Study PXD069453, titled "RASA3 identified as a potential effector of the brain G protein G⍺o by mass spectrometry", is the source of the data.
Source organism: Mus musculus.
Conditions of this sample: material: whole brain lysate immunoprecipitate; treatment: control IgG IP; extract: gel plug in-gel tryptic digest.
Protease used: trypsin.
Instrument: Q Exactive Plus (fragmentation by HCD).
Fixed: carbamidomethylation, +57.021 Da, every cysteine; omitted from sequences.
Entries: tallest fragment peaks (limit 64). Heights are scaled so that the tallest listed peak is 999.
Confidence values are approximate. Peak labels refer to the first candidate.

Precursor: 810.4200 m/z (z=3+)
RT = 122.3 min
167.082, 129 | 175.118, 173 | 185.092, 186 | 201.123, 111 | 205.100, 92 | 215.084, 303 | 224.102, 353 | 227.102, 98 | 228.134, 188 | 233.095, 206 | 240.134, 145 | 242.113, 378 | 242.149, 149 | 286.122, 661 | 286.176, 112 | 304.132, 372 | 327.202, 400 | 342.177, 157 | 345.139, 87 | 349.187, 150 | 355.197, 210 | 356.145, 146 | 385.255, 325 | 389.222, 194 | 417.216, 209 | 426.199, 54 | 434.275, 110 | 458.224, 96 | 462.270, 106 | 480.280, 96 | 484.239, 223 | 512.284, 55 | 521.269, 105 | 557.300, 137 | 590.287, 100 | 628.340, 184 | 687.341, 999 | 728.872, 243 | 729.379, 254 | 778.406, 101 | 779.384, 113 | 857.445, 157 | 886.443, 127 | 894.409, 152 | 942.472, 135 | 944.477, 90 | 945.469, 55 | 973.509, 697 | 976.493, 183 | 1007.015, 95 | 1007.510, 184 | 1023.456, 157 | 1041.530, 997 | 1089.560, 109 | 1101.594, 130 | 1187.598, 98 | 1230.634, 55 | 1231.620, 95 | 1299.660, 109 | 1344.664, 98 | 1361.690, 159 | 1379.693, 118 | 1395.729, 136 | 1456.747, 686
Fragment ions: 175.118 = y1; 385.255 = y3; 729.379 = y6; 1101.594 = y9; 1230.634 = y10; 778.406 = y13++; 886.443 = y15++; 1007.015 = y17++; 233.095 = b2; 304.132 = b3; 417.216 = b4; 973.509 = b9; 1456.747 = b13; 728.872 = b13++; 215.084 = b2-H2O; 286.122 = b3-H2O; 512.284 = b5-H2O; 205.100 = a2; 389.222 = a4; 286.176 = TAI internal; 345.139 = QTD internal; 355.197 = EKP internal; 356.145 = PEE internal; 458.224 = LQTD internal; 484.239 = PEEK internal; 1007.510 = y17++ isotope
Call: MTAILQTDVPEEKPFQTDLPR - 0.98
PTMs: none
Precursor error: +3.0 ppm
Protein's organism: Mus musculus
Measured neutral mass: 2428.238 Da
Stretches of unproven order: M1-T2, L5-Q6, T7-D8, P10-E11, P14-F15, Q16-D18, L19-P20